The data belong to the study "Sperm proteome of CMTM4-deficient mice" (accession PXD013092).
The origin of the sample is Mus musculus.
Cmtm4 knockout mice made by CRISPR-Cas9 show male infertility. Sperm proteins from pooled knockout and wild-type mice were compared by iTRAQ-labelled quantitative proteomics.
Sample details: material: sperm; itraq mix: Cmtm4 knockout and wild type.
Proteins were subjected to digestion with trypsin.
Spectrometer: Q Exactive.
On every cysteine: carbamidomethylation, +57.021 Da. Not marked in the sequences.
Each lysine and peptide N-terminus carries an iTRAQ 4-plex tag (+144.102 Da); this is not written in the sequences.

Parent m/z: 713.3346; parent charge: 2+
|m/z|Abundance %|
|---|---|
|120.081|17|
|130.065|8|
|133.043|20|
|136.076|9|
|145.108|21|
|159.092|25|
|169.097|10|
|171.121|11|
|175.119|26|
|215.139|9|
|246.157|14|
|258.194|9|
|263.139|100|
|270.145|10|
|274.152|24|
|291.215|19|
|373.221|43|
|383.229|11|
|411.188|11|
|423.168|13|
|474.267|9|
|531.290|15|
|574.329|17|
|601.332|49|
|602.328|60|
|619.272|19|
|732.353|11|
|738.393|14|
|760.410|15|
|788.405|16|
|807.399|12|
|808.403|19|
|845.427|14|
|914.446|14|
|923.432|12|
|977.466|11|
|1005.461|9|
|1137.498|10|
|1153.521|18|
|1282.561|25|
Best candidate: ETEDLMAWMR (fairly high)
Elemental formula: C58[13C]3H96N15[15N]O19S2
Theoretical neutral mass: 1424.6550 Da
Explained intensity: 20%
Source protein: Heat shock protein 75 kDa, mitochondrial (Trap1, Q9CQN1)
Protein positions: 580-589
Species: Mus musculus
Measured neutral mass: 1424.655 Da
Residues the ladder does not order: T2-D4, M6-M9
Matched peaks:
ion	m/z
y1	175.119
immonium W	159.092
b1	274.152
tag ion	145.108
b4	619.272
a1	246.157
y6	807.399
b5	732.353